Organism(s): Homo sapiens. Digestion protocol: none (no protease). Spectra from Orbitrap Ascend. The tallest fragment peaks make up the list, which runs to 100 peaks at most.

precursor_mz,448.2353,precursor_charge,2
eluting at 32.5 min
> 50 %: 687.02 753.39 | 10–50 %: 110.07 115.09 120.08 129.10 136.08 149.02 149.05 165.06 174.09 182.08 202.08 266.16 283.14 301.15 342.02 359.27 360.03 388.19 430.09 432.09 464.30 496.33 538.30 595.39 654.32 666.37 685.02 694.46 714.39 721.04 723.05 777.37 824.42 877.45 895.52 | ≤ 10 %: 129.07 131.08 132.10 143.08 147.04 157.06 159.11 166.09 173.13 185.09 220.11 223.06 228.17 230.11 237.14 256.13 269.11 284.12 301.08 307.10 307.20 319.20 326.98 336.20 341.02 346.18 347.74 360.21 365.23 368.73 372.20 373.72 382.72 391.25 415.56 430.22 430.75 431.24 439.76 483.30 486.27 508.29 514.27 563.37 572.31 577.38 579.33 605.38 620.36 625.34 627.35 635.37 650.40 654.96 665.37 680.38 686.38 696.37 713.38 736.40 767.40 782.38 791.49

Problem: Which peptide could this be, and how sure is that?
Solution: {"AASQRLSY": "99%"}

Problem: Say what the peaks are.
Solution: 182.08 (y1) | 269.11 (y2) | 538.30 (y4) | 753.39 (y6) | 824.42 (y7) | 143.08 (b2) | 230.11 (b3) | 514.27 (b5) | 714.39 (b7) | 696.37 (b7-H2O) | 115.09 (a2) | 136.08 (imm(Y))
Likely co-fragmented peptide: NSVVHKVL, 2+, precursor 448.27. Ions: 132.10 (y1) | 202.08 (b2) | 301.15 (b3) | 359.27 (y3) | 496.33 (y4) | 595.39 (y5) | 665.37 (b6) | 694.46 (y6)